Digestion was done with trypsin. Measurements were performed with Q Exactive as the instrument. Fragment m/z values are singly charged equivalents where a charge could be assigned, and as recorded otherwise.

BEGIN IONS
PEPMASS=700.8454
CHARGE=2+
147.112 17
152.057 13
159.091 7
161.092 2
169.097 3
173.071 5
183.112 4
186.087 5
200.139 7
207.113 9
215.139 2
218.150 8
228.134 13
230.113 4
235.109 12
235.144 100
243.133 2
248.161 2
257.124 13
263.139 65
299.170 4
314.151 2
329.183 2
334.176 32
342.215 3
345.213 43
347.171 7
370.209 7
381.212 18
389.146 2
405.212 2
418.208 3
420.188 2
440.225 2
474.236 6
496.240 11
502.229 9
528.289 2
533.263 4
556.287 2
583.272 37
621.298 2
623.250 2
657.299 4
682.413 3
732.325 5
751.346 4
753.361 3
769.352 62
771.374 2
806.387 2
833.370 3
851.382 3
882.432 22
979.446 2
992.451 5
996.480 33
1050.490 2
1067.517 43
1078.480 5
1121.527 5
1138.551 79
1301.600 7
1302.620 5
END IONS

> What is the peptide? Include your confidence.
VYAANLWSDYAK (prob. 99%)

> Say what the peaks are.
y1 (147.112), Imm-W (159.091), AN internal (186.087), y2-H2O (200.139), YA-CO internal (207.113), y2 (218.150), NL internal (228.134), YA internal (235.109), a2 (235.144), AAN internal (257.124), b2 (263.139), ANL internal (299.170), b3 (334.176), AANL internal (370.209), y3 (381.212), WSD internal (389.146), b4 (405.212), YAAN internal (420.188), y4 (496.240), b5-NH3 (502.229), y5 (583.272), y6-H2O (751.346), y6 (769.352), y7 (882.432), y8-NH3 (979.446), y8 (996.480), y9-NH3 (1050.490), y9 (1067.517), y10-NH3 (1121.527), y10 (1138.551)

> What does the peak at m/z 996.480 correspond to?
Peak at m/z 996.480, assigned y8: the last 8 residues (NLWSDYAK), charge 1+.

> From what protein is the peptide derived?
AT-rich interactive domain-containing protein arid-1 (arid-1, A0A0K3AXH1), residues 705 to 716.

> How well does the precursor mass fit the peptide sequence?
Theory gives m/z 700.8459; the error is then -0.7 ppm.

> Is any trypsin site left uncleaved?
Missed sites: 0.